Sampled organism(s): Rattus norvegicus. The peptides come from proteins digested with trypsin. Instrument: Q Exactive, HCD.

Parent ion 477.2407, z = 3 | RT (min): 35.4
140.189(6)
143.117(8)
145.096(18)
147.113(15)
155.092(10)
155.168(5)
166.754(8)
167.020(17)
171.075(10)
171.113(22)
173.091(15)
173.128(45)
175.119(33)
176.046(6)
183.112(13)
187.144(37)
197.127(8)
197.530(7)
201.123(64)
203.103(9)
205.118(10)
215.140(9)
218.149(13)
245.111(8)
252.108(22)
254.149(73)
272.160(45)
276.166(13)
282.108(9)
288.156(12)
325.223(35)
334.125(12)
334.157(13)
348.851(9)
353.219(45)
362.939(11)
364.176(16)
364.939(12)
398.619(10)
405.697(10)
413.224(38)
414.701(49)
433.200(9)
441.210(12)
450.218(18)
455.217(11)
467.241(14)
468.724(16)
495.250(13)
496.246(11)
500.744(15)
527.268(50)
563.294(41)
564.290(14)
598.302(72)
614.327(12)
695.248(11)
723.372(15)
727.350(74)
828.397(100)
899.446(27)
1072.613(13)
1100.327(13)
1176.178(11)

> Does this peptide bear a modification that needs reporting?
No modification to report.

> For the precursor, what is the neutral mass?
1428.700 Da, which is the difference m/z − 1.00728 multiplied by 3.

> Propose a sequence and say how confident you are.
QSTLTATEANHTR
Confidence in the match: 0.99

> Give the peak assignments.
ion	m/z
y1+	175.119
y2+	276.166
y6++	364.176
y7-H2O++	405.697
y3+	413.224
y7++	414.701
y8-H2O++	441.210
y8++	450.218
y9++	500.744
y4+	527.268
y5+	598.302
y6+	727.350
y7+	828.397
y8+	899.446

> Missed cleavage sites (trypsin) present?
There are none.

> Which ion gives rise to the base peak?
The identity of the m/z 828.397 peak is y7+: the last 7 residues (TEANHTR), charge 1+.

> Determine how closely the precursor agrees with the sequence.
theoretical_mz=477.2392; error=+3.2 ppm.

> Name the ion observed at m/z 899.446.
Ion: y8+. m/z: 899.446. Corresponds to the last 8 residues (ATEANHTR), charge 1+.